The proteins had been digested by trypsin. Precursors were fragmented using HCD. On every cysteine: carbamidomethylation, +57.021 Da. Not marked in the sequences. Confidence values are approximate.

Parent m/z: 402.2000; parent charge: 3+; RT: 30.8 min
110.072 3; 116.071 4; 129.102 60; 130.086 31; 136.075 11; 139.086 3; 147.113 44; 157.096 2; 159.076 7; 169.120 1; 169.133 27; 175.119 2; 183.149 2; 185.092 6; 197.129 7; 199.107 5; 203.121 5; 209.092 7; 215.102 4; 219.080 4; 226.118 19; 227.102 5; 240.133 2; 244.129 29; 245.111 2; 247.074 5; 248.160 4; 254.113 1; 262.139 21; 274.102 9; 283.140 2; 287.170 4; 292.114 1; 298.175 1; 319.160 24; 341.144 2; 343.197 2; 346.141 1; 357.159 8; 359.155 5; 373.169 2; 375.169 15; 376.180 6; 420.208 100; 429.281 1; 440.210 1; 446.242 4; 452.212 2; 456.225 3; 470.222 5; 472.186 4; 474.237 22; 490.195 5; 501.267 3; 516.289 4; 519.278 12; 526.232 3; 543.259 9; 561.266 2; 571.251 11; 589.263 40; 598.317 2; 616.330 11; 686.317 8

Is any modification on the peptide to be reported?
The answer is no.

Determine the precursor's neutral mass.
From (m/z − 1.00728) × 3 we get 1203.578 Da.

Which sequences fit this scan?
KDMVDPVTGDK [confident]

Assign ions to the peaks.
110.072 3 unknown; 116.071 4 unknown; 129.102 60 y1-18; 130.086 31 y1-17; 136.075 11 unknown; 139.086 3 unknown; 147.113 44 y1; 157.096 2 unknown; 159.076 7 internal TG; 169.120 1 unknown; 169.133 27 internal PV-28; 175.119 2 unknown; 183.149 2 unknown; 185.092 6 unknown; 197.129 7 internal PV; 199.107 5 unknown; 203.121 5 unknown; 209.092 7 unknown; 215.102 4 internal VD; 219.080 4 internal DM-28; 226.118 19 b2-18; 227.102 5 b2-17; 240.133 2 unknown; 244.129 29 b2; 245.111 2 y2-17; 247.074 5 internal DM; 248.160 4 unknown; 254.113 1 unknown; 262.139 21 y2; 274.102 9 internal TGD; 283.140 2 unknown; 287.170 4 unknown; 292.114 1 unknown; 298.175 1 internal PVT; 319.160 24 y3; 341.144 2 unknown; 343.197 2 unknown; 346.141 1 internal DMV; 357.159 8 b3-18; 359.155 5 unknown; 373.169 2 internal VTGD; 375.169 15 b3; 376.180 6 unknown; 420.208 100 y4; 429.281 1 unknown; 440.210 1 unknown; 446.242 4 a4; 452.212 2 unknown; 456.225 3 b4-18; 470.222 5 internal PVTGD; 472.186 4 unknown; 474.237 22 b4; 490.195 5 unknown; 501.267 3 y5-18; 516.289 4 unknown; 519.278 12 y5; 526.232 3 unknown; 543.259 9 unknown; 561.266 2 a5; 571.251 11 b5-18; 589.263 40 b5; 598.317 2 y6-18; 616.330 11 y6; 686.317 8 b6

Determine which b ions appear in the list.
b2, b3, b4, b5 and b6.

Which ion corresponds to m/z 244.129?
The m/z 244.129 peak is b2, meaning the first 2 residues (KD), charge 1+.